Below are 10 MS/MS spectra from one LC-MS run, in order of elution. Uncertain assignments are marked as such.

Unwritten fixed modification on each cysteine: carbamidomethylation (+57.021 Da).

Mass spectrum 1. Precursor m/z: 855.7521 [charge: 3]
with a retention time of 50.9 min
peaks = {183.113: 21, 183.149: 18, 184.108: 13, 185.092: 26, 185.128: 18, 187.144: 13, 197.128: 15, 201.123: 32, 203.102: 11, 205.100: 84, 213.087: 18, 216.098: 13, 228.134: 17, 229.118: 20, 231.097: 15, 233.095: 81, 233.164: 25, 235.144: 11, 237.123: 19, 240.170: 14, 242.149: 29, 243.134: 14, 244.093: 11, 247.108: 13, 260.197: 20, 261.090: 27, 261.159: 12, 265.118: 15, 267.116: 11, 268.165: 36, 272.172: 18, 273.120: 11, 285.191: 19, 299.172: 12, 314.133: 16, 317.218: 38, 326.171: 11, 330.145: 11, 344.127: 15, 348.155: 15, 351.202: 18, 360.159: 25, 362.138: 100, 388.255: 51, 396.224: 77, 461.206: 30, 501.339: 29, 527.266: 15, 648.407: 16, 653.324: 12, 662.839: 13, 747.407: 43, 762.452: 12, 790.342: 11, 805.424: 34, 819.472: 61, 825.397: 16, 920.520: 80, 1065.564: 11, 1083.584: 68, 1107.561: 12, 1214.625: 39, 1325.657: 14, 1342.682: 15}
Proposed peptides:
1. TMEVYTTEPGLQMYTGNFLAGIK selected as M+1 [confident]
Chemical formula: C115H178N26O36S2
Stretches of unproven order: T1-M2, Y5-E8, P9-L11, I22-K23
Peaks accounted for: 362.138 [b3], 205.100 [a2], 233.095 [b2], 920.520 [y9], 396.224 [int(PGLQ)], 1083.584 [y10], 819.472 [y8], 388.255 [y4], 1214.625 [y11], 317.218 [y3], 268.165 [int(PGL)], 805.424 [y15^2], 201.123 [int(EV-CO)], 461.206 [b4], 242.149 [int(LQ)], 501.339 [y5], 261.090 [int(ME)], 185.092 [int(TT-H2O)], 233.164 [int(FL-CO)], 360.159 [int(MEV)], 260.197 [y2], 229.118 [int(EV)], 237.123 [int(YT-CO)], 213.087 [int(TE-H2O)], 185.128 [int(LA)], 648.407 [y6], 344.127 [b3-H2O], 231.097 [int(TE)], 527.266 [int(PGLQM)], 265.118 [int(YT)], 1342.682 [y12], 1325.657 [y12-NH3], 247.108 [int(YT-H2O)], 662.839 [y12-H2O^2], 261.159 [int(FL)], 299.172 [int(GLQ)], 762.452 [y7], 203.102 [int(TT)], 273.120 [int(TGN)], 1065.564 [y10-H2O]

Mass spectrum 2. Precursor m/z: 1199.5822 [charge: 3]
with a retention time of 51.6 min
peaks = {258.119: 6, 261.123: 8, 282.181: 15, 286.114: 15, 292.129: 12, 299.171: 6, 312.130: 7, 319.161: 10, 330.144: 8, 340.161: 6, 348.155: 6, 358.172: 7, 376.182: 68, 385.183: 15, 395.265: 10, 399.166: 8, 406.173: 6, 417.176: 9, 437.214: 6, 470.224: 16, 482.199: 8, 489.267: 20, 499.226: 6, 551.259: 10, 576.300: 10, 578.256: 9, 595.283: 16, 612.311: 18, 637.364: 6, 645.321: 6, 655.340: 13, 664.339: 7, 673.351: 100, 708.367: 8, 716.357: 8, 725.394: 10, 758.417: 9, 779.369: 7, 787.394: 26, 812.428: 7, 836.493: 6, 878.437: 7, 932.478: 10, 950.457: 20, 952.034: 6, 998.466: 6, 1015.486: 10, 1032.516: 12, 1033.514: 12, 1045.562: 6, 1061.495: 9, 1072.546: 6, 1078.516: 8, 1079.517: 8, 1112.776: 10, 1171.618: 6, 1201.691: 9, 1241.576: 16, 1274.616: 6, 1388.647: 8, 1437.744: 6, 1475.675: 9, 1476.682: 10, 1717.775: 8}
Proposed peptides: unassigned

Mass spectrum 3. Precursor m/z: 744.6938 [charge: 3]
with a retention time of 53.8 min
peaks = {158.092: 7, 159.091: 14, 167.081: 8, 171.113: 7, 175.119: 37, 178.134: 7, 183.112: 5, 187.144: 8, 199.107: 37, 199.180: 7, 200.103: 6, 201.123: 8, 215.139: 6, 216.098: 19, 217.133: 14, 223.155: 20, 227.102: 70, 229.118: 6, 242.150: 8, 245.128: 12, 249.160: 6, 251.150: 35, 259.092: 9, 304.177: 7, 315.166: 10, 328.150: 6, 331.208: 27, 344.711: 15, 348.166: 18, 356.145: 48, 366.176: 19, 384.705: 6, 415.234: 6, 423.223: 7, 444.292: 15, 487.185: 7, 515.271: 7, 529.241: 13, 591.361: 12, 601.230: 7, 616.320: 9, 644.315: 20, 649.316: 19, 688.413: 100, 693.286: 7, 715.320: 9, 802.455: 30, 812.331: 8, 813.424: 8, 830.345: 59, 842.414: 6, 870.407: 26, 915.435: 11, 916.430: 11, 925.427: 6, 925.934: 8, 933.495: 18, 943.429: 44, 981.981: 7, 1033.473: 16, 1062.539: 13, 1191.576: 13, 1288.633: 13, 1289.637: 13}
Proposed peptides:
1. HLDYWDLPEEMNPFLGVR selected as M+1 [confident]
Chemical formula: C103H147N25O29S
Stretches of unproven order: H1-L2, G16-V17
Peaks accounted for: 688.413 [y6], 227.102 [int(PE)], 830.345 [b6], 356.145 [int(PEE)], 943.429 [b7], 199.107 [int(PE-CO)], 175.119 [y1], 251.150 [b2], 802.455 [y7], 331.208 [y3], 223.155 [a2], 366.176 [b3], 348.166 [b3-H2O], 933.495 [y8], 344.711 [y6^2], 444.292 [y4], 159.091 [imm. W], 217.133 [int(PF-CO)], 529.241 [b4], 1062.539 [y9], 1191.576 [y10], 1289.637 [y11 13C], 1288.633 [y11], 591.361 [y5], 245.128 [int(PF)], 916.430 [a7 13C], 915.435 [a7], 259.092 [int(EE)], 715.320 [b5], 201.123 [int(LD-CO)], 812.331 [b6-H2O], 487.185 [int(PEEM)], 158.092 [y1-NH3], 601.230 [int(PEEMN)], 171.113 [int(LG)], 925.427 [b7-H2O], 229.118 [int(LD)], 415.234 [int(PFLG)]

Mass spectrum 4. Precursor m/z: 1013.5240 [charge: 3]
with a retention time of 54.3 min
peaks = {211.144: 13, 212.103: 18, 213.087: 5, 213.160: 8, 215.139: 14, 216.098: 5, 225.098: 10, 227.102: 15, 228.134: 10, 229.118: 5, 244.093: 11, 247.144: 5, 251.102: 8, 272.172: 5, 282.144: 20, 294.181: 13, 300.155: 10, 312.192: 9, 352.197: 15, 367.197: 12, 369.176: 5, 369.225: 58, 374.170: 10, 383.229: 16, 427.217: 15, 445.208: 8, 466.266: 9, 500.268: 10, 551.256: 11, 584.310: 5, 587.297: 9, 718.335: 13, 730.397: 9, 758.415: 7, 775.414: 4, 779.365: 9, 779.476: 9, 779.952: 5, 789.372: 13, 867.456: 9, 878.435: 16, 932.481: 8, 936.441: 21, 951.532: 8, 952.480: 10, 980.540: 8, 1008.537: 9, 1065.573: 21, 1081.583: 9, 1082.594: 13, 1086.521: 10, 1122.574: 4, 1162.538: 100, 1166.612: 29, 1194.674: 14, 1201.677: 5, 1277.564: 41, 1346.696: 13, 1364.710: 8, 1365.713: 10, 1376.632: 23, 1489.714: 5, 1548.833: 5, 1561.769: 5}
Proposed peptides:
1. KYPLTDYALTPTIAIVDPEFAMSMPPR selected as M+1 [confident]
Chemical formula: C140H217N31O40S2
Stretches of unproven order: K1-A8, P11-T12, I13-A14, P18-E19, P26-R27
Peaks accounted for: 1162.538 [y10], 369.225 [y3], 1277.564 [y11], 1166.612 [b10], 1376.632 [y12], 1065.573 [b9], 936.441 [y8], 282.144 [int(TPT-H2O)], 383.229 [int(ALTP)], 352.197 [y3-NH3], 427.217 [int(PLTD)], 227.102 [int(PE)], 215.139 [int(LT)], 294.181 [int(PLT-H2O)], 789.372 [y7], 718.335 [y6], 211.144 [int(PL)], 1346.696 [b12-H2O], 952.480 [b8], 374.170 [int(PEF)], 300.155 [int(TPT)], 1365.713 [b12 13C], 500.268 [y4], 312.192 [int(PLT)], 730.397 [b13-H2O^2], 587.297 [y5], 445.208 [int(PEFA)], 213.160 [int(IV)], 1364.710 [b12], 1489.714 [y13], 213.087 [int(DP)], 272.172 [y2], 1548.833 [b14]

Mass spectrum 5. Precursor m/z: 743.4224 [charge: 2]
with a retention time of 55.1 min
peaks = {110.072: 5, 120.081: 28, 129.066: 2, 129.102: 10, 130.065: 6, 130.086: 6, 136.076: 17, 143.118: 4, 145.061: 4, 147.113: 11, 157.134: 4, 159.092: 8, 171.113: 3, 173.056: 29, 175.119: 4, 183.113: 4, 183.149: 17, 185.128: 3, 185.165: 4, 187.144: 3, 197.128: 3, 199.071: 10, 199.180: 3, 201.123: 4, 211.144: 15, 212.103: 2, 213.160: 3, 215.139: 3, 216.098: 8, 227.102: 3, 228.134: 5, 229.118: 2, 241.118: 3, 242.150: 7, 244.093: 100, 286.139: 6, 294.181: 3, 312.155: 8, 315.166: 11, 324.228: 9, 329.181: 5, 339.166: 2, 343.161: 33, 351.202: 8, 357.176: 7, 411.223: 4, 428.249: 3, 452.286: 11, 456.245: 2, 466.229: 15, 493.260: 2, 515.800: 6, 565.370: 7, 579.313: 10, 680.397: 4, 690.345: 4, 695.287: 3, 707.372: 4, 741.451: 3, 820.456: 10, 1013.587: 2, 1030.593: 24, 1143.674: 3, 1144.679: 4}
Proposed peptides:
1. DGAVLPILQIN[Deamidated]GFK [confident]
Chemical formula: C69H112N16O20
Stretches of unproven order: D1-G2, P6-I7
Peaks accounted for: 244.093 [b3], 343.161 [b4], 173.056 [b2], 120.081 [imm. F], 1030.593 [y9], 183.149 [int(LP-CO)], 211.144 [int(LP)], 466.229 [y4], 452.286 [int(PILQ)], 147.113 [y1], 315.166 [a4], 579.313 [y5], 129.102 [y1-H2O], 820.456 [y7], 324.228 [int(LPI)], 216.098 [a3], 351.202 [y3], 357.176 [int(QIN[Deamidated])], 565.370 [int(PILQI)], 242.150 [int(LQ)], 286.139 [int(IN[Deamidated]G)], 130.086 [y1-NH3], 515.800 [y9^2], 228.134 [int(GAV)], 680.397 [int(PILQIN[Deamidated])], 201.123 [int(IN[Deamidated]-CO)], 145.061 [a2], 185.165 [int(VL-CO)], 707.372 [y6], 143.118 [int(AV-CO)], 690.345 [y6-NH3], 294.181 [y2], 171.113 [int(AV)], 213.160 [int(VL)], 428.249 [a5], 1143.674 [y10], 229.118 [int(IN[Deamidated])], 456.245 [b5], 129.066 [int(GA)]

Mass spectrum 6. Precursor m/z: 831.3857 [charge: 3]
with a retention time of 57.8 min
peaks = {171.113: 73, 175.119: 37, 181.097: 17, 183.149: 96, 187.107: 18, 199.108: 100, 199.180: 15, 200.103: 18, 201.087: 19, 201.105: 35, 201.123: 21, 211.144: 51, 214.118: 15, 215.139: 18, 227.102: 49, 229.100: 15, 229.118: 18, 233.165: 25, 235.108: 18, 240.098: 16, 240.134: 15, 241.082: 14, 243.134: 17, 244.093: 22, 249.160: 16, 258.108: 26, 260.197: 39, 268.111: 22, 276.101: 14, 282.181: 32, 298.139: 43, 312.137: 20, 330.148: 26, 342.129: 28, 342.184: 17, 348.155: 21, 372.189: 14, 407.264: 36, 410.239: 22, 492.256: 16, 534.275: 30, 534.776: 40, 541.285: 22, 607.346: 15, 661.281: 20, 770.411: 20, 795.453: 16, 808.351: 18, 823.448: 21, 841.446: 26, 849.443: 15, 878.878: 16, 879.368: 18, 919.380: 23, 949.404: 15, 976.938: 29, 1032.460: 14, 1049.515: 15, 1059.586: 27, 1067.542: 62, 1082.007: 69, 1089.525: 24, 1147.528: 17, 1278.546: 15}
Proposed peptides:
1. TPMPIAQMEQEFPEAYAEFLK and a sodium ion in place of a proton (+21.982 Da), position not fixed by the fragments [probable]
Peaks accounted for: 199.108 [b2], 171.113 [a2], 1082.007 [y18^2], 1067.542 [y9], 298.139 [int(PEA)], 534.776 [y9^2 13C], 260.197 [y2], 407.264 [y3], 282.181 [int(PIA)], 534.275 [y9^2], 976.938 [y16^2], 330.148 [b3], 841.446 [y7], 410.239 [int(PIAQ)], 348.155 [int(AEF)], 312.137 [b3-H2O], 770.411 [y6], 661.281 [int(PEAYAE)], 1147.528 [y19^2], 181.097 [b2-H2O], 342.184 [int(MPI)], 607.346 [y5], 1278.546 [b11]

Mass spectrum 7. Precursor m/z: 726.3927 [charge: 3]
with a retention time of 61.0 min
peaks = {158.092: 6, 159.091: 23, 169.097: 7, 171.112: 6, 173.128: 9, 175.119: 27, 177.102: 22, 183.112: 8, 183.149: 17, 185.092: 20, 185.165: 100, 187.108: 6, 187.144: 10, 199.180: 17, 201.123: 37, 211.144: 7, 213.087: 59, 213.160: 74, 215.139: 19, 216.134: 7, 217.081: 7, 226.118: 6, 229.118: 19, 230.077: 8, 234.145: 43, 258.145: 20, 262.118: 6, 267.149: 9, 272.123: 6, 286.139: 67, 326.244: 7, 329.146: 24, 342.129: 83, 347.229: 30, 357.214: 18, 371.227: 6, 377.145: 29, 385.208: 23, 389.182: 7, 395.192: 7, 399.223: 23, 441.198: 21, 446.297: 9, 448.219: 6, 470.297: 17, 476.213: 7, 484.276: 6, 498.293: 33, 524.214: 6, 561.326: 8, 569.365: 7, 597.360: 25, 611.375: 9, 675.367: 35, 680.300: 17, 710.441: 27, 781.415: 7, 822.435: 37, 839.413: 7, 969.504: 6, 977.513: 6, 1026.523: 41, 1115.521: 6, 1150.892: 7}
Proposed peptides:
1. VIVN[Deamidated]GIIPDEVGFFNDVISK selected as M+1 [probable]
Chemical formula: C101H158N22O31
Stretches of unproven order: V1-I2, V3-G5, P8-V11, S19-K20
Peaks accounted for: 185.165 [a2], 342.129 [int(PDE)], 213.160 [b2], 286.139 [int(N[Deamidated]GI)], 234.145 [y2], 1026.523 [y9], 822.435 [y7], 675.367 [y6], 347.229 [y3], 377.145 [int(FND)], 710.441 [b7], 597.360 [b6], 329.146 [int(NDV)], 385.208 [int(IVN[Deamidated]G)], 399.223 [int(N[Deamidated]GII)], 441.198 [int(PDEV)], 215.139 [y4-NH3^2], 446.297 [y4], 561.326 [y5], 569.365 [a6], 216.134 [y2-H2O], 476.213 [int(FNDV)], 969.504 [y8], 484.276 [b5], 524.214 [int(FFND)], 272.123 [int(VN[Deamidated]G)]

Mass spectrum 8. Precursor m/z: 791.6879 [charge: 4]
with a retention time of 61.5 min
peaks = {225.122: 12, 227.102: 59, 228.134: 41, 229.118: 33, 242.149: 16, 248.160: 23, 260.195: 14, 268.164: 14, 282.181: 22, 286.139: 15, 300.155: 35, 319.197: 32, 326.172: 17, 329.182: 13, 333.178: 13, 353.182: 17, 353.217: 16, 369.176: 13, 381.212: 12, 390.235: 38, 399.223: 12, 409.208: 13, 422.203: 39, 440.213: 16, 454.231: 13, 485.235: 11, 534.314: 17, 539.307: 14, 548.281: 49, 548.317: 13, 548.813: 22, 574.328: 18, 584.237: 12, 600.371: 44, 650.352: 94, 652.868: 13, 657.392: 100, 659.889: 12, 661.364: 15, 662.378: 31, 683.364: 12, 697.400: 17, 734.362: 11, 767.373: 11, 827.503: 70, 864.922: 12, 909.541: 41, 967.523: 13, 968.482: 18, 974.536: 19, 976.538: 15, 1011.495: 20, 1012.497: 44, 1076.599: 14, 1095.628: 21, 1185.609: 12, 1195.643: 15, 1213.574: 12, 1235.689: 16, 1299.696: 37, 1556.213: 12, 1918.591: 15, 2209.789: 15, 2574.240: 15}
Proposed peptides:
1. ELGVKPLATWVAGALAGVEPEVM[Oxidation]GLGPIAATK selected as M+2 [probable]
Chemical formula: C144H237N35O42S
Stretches of unproven order: E1-G3, K5-T9, V11-A14, L15-E19, P20-V22, G24-L25, P27-I28, T31-K32
Peaks accounted for: 657.392 [y7], 650.352 [y13^2], 827.503 [y9], 227.102 [int(EP)], 600.371 [y6], 228.134 [int(VAG)], 909.541 [b9], 390.235 [y4], 1299.696 [y13], 300.155 [b3], 229.118 [int(VE)], 319.197 [y3], 248.160 [y2], 282.181 [int(PLA)], 1095.628 [b10], 974.536 [y10], 697.400 [b14^2], 326.172 [int(VEP)], 353.217 [int(PIAA)], 242.149 [int(GAL)], 286.139 [int(GVE)], 268.164 [int(LGP)], 539.307 [b10-H2O^2], 652.868 [b13-H2O^2], 548.317 [b10^2], 225.122 [b2-H2O], 381.212 [b4-H2O], 399.223 [b4], 1185.609 [y12-NH3]

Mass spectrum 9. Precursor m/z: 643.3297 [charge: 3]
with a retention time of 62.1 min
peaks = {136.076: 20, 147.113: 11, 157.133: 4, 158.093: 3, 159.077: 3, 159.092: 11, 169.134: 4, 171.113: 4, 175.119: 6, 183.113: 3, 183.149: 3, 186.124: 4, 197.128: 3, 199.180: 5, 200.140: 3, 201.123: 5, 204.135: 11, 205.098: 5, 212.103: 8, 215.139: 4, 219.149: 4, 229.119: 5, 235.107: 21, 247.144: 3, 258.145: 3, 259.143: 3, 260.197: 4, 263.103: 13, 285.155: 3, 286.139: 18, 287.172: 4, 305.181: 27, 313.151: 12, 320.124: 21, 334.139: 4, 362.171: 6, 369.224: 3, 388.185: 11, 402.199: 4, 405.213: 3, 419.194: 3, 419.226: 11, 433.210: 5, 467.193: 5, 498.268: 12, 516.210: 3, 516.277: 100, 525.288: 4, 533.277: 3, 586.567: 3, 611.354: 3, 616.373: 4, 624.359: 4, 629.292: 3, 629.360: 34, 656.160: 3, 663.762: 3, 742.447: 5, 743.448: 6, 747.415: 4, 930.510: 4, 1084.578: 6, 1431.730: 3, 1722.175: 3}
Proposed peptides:
1. LGDFVDFGFDALLPNTGK selected as M+2 [confident]
Chemical formula: C90H132N20O27
Stretches of unproven order: L1-G2, V5-A11
Peaks accounted for: 516.277 [y5], 629.360 [y6], 305.181 [y3], 235.107 [int(DF-CO)], 320.124 [int(GDF)], 286.139 [b3], 263.103 [int(DF)], 498.268 [y5-H2O], 313.151 [int(PNT)], 419.226 [y4], 147.113 [y1], 204.135 [y2], 212.103 [int(PN)], 362.171 [int(DFV)], 743.448 [y7 13C], 742.447 [y7], 433.210 [b4], 467.193 [int(DFGF)], 205.098 [int(FG)], 402.199 [y4-NH3], 219.149 [int(FV-CO)], 186.124 [y2-H2O], 334.139 [int(FDA)], 287.172 [y3-H2O], 171.113 [b2], 405.213 [a4], 159.077 [int(TG)], 611.354 [y6-H2O], 629.292 [b6-H2O], 258.145 [a3], 247.144 [int(FV)], 419.194 [int(GDFV)]

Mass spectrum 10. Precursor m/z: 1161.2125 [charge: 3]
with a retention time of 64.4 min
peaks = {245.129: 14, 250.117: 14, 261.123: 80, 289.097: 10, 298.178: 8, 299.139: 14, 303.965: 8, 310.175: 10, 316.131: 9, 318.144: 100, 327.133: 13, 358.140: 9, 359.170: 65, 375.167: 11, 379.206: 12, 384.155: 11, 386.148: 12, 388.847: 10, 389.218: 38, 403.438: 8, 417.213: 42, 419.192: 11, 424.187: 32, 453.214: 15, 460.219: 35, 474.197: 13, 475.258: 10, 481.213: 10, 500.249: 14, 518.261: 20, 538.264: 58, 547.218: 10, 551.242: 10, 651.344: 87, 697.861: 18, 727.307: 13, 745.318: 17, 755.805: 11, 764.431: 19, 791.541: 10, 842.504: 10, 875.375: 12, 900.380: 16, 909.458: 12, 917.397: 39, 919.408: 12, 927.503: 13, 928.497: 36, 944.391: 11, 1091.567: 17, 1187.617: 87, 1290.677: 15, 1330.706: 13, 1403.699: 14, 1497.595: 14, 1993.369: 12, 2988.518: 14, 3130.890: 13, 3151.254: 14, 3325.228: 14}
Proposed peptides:
1. DLNDPFNTPGYYYTPYGVTN[Deamidated]PYYILNNYK selected as M+1 [possible]
2. DLNDPFNTPGYYYTPYGVTNPYYILNNYK selected as M+2 [unlikely]
The extra dalton could be deamidation or an isotope peak.
Peaks accounted for, taking the likeliest candidate: 318.144 [int(PGY)], 1187.617 [y9], 651.344 [y5], 261.123 [y4-NH3^2], 359.170 [int(PFN)], 538.264 [y4], 417.213 [int(PYGV)], 917.397 [b8], 460.219 [int(PFNT)], 424.187 [int(PYY)], 518.261 [int(PYGVT)], 764.431 [y6], 745.318 [int(PGYYYT)], 900.380 [b8-NH3], 1403.699 [y11], 474.197 [int(NDPF)], 927.503 [y7], 327.133 [int(NDP)], 384.155 [int(GYY)], 419.192 [int(TPGY)], 547.218 [int(GYYY)], 310.175 [y2]

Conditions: Cleavage enzyme: trypsin. Fragment spectra were generated by HCD and measured on Q Exactive.